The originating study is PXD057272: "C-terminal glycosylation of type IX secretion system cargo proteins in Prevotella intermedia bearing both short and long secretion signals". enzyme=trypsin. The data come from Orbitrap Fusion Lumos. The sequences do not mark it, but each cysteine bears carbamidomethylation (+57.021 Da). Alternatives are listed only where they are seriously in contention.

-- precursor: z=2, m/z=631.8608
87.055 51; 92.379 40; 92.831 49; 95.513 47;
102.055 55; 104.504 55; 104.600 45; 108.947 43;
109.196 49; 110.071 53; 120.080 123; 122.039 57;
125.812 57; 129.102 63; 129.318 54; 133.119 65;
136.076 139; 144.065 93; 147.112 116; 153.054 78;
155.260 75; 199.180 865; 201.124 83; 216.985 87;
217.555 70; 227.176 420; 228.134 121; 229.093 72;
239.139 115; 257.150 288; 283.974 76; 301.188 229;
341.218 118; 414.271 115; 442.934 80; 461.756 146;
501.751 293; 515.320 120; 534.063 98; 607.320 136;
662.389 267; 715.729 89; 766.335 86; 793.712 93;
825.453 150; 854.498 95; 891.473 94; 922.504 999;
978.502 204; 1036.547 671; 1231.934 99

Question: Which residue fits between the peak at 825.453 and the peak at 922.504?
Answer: Subtraction gives 97.051, which matches the residue mass of proline (P) (97.053).

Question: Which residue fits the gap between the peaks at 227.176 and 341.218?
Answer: A difference of 114.042 is observed; it matches asparagine (N), residue mass 114.043.

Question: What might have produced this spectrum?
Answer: IINPYFTLGPK
Posterior probability: 99%
Competing matches: n/a

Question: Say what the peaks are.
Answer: 147.11 is y1 | 301.19 is y3 | 414.27 is y4 | 515.32 is y5 | 662.39 is y6 | 825.45 is y7 | 922.50 is y8 | 461.76 is y8++ | 1036.55 is y9 | 227.18 is b2 | 341.22 is b3 | 129.10 is y1-H2O | 199.18 is a2 | 228.13 is int IN | 87.06 is Imm-N | 120.08 is Imm-F | 136.08 is Imm-Y

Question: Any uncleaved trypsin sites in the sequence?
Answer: None present.

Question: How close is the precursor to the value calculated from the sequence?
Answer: Using the theoretical m/z of 631.8608, one obtains an error of 0.0 ppm.

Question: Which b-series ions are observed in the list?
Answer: b2 and b3.